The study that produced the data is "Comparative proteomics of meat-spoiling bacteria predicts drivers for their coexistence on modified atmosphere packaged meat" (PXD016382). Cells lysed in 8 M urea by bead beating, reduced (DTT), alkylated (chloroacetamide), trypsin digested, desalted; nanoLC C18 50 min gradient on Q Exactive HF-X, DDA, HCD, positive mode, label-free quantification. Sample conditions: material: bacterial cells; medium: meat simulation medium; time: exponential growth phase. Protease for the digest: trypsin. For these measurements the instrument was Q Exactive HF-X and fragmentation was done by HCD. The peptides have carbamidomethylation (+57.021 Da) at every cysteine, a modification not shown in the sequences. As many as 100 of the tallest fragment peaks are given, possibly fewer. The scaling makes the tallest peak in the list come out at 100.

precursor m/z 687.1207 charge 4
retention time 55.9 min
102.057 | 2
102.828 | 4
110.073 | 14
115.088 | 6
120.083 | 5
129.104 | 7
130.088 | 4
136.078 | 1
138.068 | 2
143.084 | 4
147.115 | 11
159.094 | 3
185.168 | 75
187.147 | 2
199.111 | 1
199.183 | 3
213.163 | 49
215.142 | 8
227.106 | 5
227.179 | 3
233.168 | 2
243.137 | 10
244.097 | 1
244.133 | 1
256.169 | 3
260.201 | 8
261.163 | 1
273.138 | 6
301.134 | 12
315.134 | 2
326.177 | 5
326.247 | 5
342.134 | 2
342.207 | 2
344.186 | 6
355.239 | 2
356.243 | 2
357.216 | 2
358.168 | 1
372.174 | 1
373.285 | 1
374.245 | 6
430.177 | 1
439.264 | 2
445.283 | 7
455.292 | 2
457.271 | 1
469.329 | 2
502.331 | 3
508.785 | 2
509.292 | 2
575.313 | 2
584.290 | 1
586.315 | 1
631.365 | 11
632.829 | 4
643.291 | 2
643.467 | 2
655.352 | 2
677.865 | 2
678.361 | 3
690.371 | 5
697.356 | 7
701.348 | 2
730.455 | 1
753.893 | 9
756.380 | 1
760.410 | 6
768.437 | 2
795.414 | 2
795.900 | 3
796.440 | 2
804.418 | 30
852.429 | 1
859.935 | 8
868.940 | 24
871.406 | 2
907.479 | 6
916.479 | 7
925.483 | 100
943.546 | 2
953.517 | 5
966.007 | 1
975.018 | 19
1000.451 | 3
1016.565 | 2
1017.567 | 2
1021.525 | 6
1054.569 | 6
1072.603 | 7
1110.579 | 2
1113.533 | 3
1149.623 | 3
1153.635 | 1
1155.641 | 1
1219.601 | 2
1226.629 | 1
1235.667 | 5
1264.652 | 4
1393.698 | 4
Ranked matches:
1. AAIFDAHLLVAQDPEVTGQIEEHIK isolated at M+1: 0.75
2. AAIFDAHLLVAQ(deam)DPEVTGQIEEHIK: 0.10
A deamidated peptide is hard to tell from a heavier isotope of the unmodified one.
Observed mass: 2744.454 Da (M+1 peak)
Interpreted peaks (best match): 147.115 [y1], 260.201 [y2], 655.352 [y5], 768.437 [y6], 953.517 [y8], 1054.569 [y9], 1153.635 [y10], 690.371 [y12(2+)], 143.084 [b2], 256.169 [b3], 129.104 [y1-H2O], 130.088 [y1-NH3], 916.479 [b18-NH3(2+)], 115.088 [a2], 102.057 [E immonium], 110.073 [H immonium], 120.083 [F immonium]